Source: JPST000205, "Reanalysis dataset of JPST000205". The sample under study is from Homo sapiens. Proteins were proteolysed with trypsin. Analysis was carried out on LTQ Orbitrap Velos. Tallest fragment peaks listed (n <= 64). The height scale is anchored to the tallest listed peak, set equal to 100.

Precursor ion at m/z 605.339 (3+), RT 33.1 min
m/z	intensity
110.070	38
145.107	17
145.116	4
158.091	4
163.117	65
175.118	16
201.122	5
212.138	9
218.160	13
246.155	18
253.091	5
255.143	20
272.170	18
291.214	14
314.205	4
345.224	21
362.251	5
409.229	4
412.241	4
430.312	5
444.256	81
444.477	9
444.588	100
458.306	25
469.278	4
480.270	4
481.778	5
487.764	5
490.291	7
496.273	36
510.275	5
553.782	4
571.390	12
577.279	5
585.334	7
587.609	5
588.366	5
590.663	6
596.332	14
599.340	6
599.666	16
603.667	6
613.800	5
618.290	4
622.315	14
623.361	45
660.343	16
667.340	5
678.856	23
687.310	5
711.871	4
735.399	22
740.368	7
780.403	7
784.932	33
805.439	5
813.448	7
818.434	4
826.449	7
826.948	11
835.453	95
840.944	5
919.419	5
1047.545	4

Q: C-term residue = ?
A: R = arginine.

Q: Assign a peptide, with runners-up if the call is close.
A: [iTRAQ4plex]-TVIIHDRPDITHPR
Conf.: 99%

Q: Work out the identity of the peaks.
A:
- 175.118: y1
- 272.170: y2
- 409.229: y3
- 510.275: y4
- 623.361: y5
- 496.273: y8(2+)
- 553.782: y9(2+)
- 622.315: y10(2+)
- 678.856: y11(2+)
- 735.399: y12(2+)
- 784.932: y13(2+)
- 246.155: b1
- 345.224: b2
- 458.306: b3
- 571.390: b4
- 412.241: b6(2+)
- 490.291: b7(2+)
- 596.332: b9(2+)
- 158.091: y1-NH3
- 255.143: y2-NH3
- 487.764: y8-NH3(2+)
- 613.800: y10-NH3(2+)
- 481.778: b7-NH3(2+)
- 218.160: a1
- 430.312: a3
- 599.340: prec-H2O(3+)
- 599.666: prec-NH3(3+)
- 253.091: internal HD
- 110.070: immonium H
- 145.107: tag ion

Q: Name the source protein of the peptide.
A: SAFB-like transcription modulator (SLTM, Q9NWH9), residues 855 to 868.